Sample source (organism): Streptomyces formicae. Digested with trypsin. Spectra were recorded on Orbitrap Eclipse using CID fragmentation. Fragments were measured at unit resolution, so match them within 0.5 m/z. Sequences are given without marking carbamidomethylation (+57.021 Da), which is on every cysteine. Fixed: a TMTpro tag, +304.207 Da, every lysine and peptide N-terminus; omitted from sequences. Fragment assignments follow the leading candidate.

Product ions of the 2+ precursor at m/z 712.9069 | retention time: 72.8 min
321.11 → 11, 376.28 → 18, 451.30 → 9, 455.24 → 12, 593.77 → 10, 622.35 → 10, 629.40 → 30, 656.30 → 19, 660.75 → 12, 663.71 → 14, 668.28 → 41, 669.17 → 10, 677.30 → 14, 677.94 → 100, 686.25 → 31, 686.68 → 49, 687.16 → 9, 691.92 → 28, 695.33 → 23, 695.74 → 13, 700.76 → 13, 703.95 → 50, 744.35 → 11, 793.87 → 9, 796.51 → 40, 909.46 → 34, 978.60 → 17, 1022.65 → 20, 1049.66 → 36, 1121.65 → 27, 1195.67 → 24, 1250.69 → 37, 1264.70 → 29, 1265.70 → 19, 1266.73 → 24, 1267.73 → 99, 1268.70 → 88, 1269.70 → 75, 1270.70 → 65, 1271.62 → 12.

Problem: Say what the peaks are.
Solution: y5 629.40; y8 +GYE 978.60; y9 +A 1049.66; b1 +A 376.28; b5 796.51; b6 +L 909.46; b7 +L 1022.65; b8 +V 1121.65; b9 +E 1250.69; parent-H2O^2+ 703.95

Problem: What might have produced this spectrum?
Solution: AAGYELLVER
Confidence: firm

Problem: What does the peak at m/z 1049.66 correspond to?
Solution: m/z 1049.66 = y9; the last 9 residues (AGYELLVER), charge 1+.

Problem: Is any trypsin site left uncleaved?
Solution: None.

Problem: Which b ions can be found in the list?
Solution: b1, b5, b6, b7, b8 and b9.